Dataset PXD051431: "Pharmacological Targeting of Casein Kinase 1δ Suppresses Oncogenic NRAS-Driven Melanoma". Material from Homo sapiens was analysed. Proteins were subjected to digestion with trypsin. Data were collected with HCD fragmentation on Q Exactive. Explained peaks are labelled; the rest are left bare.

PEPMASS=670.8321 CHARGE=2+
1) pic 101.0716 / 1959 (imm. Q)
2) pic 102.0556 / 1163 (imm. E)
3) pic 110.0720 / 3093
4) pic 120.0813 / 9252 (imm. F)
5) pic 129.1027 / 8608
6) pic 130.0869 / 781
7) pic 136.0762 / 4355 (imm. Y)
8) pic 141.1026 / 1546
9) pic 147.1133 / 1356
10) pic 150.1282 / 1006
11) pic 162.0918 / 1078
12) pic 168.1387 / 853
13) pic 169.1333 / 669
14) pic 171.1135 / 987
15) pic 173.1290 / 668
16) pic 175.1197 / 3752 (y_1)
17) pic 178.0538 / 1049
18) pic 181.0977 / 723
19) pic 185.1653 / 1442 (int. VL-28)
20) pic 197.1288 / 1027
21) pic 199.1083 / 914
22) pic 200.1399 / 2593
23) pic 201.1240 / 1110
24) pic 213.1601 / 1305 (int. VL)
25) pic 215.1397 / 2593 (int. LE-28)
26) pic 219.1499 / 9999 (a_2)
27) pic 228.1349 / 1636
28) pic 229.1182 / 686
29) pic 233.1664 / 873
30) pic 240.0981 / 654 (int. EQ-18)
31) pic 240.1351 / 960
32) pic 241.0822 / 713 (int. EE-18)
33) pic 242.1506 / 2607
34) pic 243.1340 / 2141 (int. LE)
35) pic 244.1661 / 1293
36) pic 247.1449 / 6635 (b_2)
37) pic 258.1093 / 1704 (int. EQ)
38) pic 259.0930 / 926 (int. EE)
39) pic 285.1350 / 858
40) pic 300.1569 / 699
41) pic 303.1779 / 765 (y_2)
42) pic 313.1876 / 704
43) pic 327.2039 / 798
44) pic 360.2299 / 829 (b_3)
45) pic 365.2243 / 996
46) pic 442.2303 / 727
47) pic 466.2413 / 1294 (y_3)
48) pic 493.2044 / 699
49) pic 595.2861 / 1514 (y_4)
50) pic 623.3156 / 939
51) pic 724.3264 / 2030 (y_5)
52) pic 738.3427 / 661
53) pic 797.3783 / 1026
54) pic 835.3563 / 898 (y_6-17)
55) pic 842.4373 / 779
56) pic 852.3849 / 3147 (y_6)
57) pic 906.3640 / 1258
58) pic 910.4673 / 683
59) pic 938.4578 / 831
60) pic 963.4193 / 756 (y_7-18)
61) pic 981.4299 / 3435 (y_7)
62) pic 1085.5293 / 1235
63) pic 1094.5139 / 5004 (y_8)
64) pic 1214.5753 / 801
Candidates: {"FVLEQEEYQR": "almost certain, 99%"}
Modified residues: none
Molecular formula: C60H89N15O20
Theoretical neutral mass: 1339.6408 Da
Error: +6.6 ppm
Backbone bonds with an ion: 8 of 9
Organism: Homo sapiens
Cleavage: one end was not made by the enzyme